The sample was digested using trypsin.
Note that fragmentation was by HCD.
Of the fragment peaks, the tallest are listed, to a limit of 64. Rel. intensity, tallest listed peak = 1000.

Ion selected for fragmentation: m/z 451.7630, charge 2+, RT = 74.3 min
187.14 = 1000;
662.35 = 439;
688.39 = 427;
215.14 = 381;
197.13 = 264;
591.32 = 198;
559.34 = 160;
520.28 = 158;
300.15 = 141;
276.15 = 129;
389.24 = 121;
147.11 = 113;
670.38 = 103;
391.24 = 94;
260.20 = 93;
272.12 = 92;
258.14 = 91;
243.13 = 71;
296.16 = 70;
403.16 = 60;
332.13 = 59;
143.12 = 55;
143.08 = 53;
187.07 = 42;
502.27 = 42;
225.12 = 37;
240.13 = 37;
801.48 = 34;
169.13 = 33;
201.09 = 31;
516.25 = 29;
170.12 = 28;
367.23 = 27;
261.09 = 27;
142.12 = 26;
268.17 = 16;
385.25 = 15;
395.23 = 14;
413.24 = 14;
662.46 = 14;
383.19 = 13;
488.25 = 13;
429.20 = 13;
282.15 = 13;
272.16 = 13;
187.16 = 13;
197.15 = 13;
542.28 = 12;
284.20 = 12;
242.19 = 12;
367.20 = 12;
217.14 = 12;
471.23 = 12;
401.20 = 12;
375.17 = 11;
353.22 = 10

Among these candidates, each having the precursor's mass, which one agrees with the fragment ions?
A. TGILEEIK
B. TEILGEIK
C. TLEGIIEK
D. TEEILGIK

Result: C, TLEGIIEK.

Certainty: confident, 99%
Annotated peaks:
147.11,y1
187.07,EG internal
187.14,a2
197.13,b2-H2O
215.14,b2
258.14,y2-H2O
276.15,y2
282.15,LEG-H2O internal
284.20,GII internal
300.15,LEG internal
383.19,b4-H2O
389.24,y3
401.20,b4
413.24,LEGI internal
559.34,y5
670.38,y6-H2O
688.39,y6
801.48,y7
Apparently also in the isolation window: EIAAEMLK, 2+, precursor 452.74. Ions: b2 243.13, y2 260.20, y3 391.24, y4 520.28, y5 591.32, y6 662.35